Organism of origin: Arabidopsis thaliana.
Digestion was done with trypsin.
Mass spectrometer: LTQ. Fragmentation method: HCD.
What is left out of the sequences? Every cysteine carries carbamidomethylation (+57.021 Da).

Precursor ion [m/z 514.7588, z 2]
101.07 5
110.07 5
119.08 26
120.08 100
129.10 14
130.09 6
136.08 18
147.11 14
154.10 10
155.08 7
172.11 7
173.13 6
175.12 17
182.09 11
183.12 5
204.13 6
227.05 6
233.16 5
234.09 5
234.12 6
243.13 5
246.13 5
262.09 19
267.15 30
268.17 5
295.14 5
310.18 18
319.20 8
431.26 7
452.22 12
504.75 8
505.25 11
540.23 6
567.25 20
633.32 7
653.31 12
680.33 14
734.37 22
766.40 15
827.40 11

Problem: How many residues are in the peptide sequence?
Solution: 10 residues in total.

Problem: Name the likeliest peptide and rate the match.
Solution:
1) FFTSDGGLGK	99%

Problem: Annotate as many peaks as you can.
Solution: [(120.08, "F immonium"), (129.10, "y1-H2O+"), (130.09, "y1-NH3+"), (147.11, "y1+"), (204.13, "y2+"), (267.15, "a2+"), (295.14, "b2+"), (431.26, "y5+"), (633.32, "y7+"), (734.37, "y8+")]
Probable second peptide in the scan: QAFLDNYR, 2+, precursor 513.75. Ions: y1+ 175.12, y3+ 452.22, y4+ 567.25, y5+ 680.33, y6+ 827.40